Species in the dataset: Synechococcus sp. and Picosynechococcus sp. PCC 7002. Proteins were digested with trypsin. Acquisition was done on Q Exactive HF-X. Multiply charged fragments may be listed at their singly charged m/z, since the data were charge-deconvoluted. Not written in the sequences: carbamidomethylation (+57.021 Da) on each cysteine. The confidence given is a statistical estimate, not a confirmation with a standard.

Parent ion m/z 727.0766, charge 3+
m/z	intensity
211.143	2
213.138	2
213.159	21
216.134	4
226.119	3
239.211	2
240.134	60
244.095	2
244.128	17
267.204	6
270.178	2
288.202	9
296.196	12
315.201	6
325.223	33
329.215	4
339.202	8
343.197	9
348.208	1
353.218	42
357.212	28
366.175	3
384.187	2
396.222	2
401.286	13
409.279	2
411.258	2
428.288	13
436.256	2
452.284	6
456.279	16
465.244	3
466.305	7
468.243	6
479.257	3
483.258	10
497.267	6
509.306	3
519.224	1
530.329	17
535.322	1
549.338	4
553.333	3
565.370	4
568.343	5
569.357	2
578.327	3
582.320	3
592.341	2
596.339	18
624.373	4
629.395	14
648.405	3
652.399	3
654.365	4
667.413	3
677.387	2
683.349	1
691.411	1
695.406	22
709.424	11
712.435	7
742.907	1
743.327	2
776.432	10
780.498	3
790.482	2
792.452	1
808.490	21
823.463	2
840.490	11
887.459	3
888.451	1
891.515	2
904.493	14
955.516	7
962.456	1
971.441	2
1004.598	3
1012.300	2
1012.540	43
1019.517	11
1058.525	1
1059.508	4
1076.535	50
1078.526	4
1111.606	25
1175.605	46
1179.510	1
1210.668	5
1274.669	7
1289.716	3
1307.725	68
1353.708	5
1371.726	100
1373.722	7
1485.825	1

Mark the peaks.
211.143 = internal IP, 213.159 = b2, 226.119 = internal VSG-H2O, 240.134 = internal PAA, 244.128 = internal VSG, 288.202 = y2, 296.196 = internal PVV, 315.201 = y5²⁺, 329.215 = a4, 339.202 = b4-H2O, 343.197 = internal VSGV, 353.218 = internal PAAI, 357.212 = b4, 401.286 = y3, 409.279 = internal IPVV, 428.288 = a5, 456.279 = b5, 468.243 = internal PVVGD, 530.329 = y4, 535.322 = b6-H2O, 549.338 = internal PAAIPV, 553.333 = b6, 624.373 = b7, 629.395 = y5, 667.413 = a8, 695.406 = b8, 712.435 = y6-CH4SO, 742.907 = y13²⁺, 776.432 = y6, 780.498 = a9, 790.482 = b9-H2O, 808.490 = b9, 840.490 = y7-CH4SO, 887.459 = y7-NH3, 904.493 = y7, 955.516 = y8-CH4SO, 1012.540 = y9-CH4SO, 1019.517 = y8, 1058.525 = y9-H2O, 1059.508 = y9-NH3, 1076.535 = y9, 1111.606 = y10-CH4SO, 1175.605 = y10, 1210.668 = y11-CH4SO, 1274.669 = y11, 1307.725 = y12-CH4SO, 1353.708 = y12-H2O, 1371.726 = y12

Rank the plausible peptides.
IVSGVPAAIPVVGDQM(+15.99)VELLR (prob. 99%)